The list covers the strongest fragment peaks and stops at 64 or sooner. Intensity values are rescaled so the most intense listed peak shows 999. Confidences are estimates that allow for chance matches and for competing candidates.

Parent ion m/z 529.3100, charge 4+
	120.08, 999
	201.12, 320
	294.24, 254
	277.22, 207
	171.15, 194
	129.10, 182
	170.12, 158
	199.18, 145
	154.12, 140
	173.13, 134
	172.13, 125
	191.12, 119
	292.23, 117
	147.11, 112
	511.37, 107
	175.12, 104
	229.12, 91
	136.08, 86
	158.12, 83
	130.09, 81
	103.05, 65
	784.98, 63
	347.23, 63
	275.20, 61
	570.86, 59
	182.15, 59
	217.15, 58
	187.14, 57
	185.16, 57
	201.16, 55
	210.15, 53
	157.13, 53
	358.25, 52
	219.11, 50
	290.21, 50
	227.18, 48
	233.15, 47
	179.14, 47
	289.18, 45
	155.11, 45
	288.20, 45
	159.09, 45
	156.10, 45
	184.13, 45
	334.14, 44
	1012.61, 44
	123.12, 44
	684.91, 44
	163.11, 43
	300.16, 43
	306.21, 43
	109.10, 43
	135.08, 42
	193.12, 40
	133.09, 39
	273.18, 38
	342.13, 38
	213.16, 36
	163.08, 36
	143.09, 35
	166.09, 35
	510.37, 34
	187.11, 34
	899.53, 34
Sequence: FADIVSILDKLIRAPDSLK
Confidence: 0.99
Other candidates: none
Mods: none | Molecular formula: C97H164N24O28 | Calculated monoisotopic mass: 2113.2147 Da | Share of listed intensity explained: 35% | From protein: Ephrin type-A receptor 2 (EPHA2, P29317) | Location: 864-882 | Species: Homo sapiens | Residues whose order the peaks leave open: F1-A2, I4-V5, S6-I7, L8-D9, I12-D16, S17-L18
Peak annotations: 120.08 is imm F, 129.10 is y1-H2O, 130.09 is y1-NH3, 147.11 is y1, 191.12 is a2, 219.11 is b2, 300.16 is internal-ADI, 334.14 is b3, 347.23 is y3, 511.37 is internal-KLIR, 570.86 is y10^2, 684.91 is y12^2, 784.98 is y14^2, 899.53 is y8, 1012.61 is y9

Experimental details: The biological material was derived from Homo sapiens. Sample details: strain: HUVEC (primary human umbilical vein endothelial cells); material: endothelial cells; treatment: interleukin 1-beta; extract: cytoplasmic fraction; method: Q Exactive, data-dependent acquisition, label-free. Protein cleavage by trypsin. Peptides were fragmented with HCD.